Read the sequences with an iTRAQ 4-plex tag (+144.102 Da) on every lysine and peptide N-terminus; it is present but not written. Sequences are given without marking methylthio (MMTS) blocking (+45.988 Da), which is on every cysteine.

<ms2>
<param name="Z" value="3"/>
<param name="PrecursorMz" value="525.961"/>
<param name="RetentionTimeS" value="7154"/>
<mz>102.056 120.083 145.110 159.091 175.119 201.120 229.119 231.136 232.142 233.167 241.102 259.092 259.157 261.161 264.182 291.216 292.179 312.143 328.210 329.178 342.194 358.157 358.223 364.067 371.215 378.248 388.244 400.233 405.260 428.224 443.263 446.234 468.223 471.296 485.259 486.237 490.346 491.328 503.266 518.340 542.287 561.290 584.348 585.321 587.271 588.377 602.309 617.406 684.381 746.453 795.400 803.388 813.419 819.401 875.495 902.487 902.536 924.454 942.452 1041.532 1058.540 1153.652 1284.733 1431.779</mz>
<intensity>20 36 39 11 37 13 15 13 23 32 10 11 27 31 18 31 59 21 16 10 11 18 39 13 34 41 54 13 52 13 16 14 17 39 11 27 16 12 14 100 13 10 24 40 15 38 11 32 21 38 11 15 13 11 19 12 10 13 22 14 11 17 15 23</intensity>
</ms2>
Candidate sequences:
1. FLLVEEVVDGRR [very high]
Modifications: only the fixed ones | Elemental formula: C68[13C]3H118N19[15N]O20 | Calculated mass: 1574.8902 Da | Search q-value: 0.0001 | Protein match: Phosphatase NudJ (nudJ, B7J5G2) | Position in protein: 19-30 | Precursor neutral mass: 1574.861 Da | Residues the ladder does not order: G10-R11
What each peak is: 518.340 is b3, 292.179 is b1, 388.244 is y3, 405.260 is b2, 585.321 is y5-NH3, 145.110 is whole tag, 746.453 is b5, 175.119 is y1, 120.083 is imm F, 371.215 is y3-NH3, 617.406 is b4, 486.237 is y4-NH3, 942.452 is y8-NH3, 684.381 is y6-NH3, 875.495 is b6, 264.182 is a1, 358.157 is internal VEE, 1153.652 is y10-H2O, 490.346 is a3, 229.119 is internal VE, 1284.733 is y11, 503.266 is y4, 1041.532 is y9-NH3, 428.224 is internal VDGR, 201.120 is internal VE-CO, 813.419 is y7-NH3, 1058.540 is y9, 485.259 is y4-H2O, 259.092 is internal EE

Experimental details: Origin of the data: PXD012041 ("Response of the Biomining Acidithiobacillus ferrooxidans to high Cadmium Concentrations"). This sample is of Acidithiobacillus ferrooxidans ATCC 53993 origin. Sample details: strain: ATCC 53993; material: cells; itraq mix: control (114), adapted to 100 mM CdSO4 (115), 60 min shock in 75 mM CdSO4 (116). Digestion protease: trypsin. MS instrument: TripleTOF 5600.